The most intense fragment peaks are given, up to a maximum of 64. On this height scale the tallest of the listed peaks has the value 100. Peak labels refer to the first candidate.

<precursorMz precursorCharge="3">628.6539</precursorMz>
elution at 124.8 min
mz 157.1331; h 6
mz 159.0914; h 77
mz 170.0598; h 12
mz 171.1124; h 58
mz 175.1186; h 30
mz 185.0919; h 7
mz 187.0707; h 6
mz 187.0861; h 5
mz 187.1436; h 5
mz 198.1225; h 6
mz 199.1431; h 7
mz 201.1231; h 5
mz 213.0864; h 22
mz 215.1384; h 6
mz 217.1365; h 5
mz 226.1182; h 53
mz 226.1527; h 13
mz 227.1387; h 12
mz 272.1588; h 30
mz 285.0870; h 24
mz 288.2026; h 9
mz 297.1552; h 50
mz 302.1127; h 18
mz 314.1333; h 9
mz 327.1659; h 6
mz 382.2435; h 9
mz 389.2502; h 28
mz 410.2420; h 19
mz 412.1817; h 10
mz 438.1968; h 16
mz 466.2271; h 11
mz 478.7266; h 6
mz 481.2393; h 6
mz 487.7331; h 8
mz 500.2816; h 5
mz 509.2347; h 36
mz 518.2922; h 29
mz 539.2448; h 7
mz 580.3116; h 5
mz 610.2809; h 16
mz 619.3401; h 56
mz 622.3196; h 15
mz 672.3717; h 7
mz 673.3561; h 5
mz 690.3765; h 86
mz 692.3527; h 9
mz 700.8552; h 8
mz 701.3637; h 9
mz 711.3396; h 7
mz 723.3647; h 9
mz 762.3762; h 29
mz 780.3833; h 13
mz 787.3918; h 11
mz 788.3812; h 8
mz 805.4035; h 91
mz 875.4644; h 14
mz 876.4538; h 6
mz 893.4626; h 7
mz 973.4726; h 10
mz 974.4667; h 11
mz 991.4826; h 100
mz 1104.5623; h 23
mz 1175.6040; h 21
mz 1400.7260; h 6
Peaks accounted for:
- y1, 175.1186
- y2, 288.2026
- y3, 389.2502
- y4, 518.2922
- y5, 619.3401
- y6, 690.3765
- y7, 805.4035
- y8, 991.4826
- y9, 1104.5623
- y10, 1175.6040
- y12, 1400.7260
- y12(2+), 700.8552
- b2, 171.1124
- b3, 272.1588
- b8, 780.3833
- b9, 893.4626
- y4-H2O, 500.2816
- y6-H2O, 672.3717
- y6-NH3, 673.3561
- y7-H2O, 787.3918
- y7-NH3, 788.3812
- y8-H2O, 973.4726
- y8-NH3(2+), 487.7331
- y12-NH3(2+), 692.3527
- b5-H2O, 466.2271
- b8-H2O, 762.3762
- b9-H2O, 875.4644
- internal PD-CO, 185.0919
- internal DA, 187.0707
- internal LT-CO, 187.1436
- internal PQ-CO, 198.1225
- internal PD, 213.0864
- internal LT, 215.1384
- internal PQ, 226.1182
- internal PQA, 297.1552
- internal WD, 302.1127
- internal TPD, 314.1333
- internal PQAI, 410.2420
- internal DPQA, 412.1817
- internal PDPQ, 438.1968
- internal PDPQA, 509.2347
- internal PDPQAI, 622.3196
- internal PQAIWD, 711.3396
- imm. W, 159.0914
Hits:
- GLTPDPQAIWDATETLR (confidence 99%)
Modified residues: none
Intensity explained: 86%
Backbone bonds with an ion: 13 of 16
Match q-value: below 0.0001
Source protein: Aminopeptidase N (pepN, Q5LPK7)
Organism: Ruegeria pomeroyi
Observed mass: 1882.940 Da

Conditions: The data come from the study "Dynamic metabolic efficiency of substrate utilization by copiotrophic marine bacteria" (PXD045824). The study covers Alteromonas macleodii and Ruegeria pomeroyi DSS-3. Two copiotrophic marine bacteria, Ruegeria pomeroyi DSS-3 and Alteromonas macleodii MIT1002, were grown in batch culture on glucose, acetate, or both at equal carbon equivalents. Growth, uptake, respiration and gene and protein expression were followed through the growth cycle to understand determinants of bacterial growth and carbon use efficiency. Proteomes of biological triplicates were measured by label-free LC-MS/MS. Protein extracts, tryptic digest; trap and C18 Reprosil-Gold nanoLC column, 190 min formic acid/acetonitrile gradient; Orbitrap Fusion, orbitrap MS1 at 240000 resolution, data-dependent ion-trap MS/MS, label-free. Experimental condition: strain: DSS-3; material: cells; medium: acetate. Proteins were proteolysed with trypsin. Spectra from Orbitrap Fusion.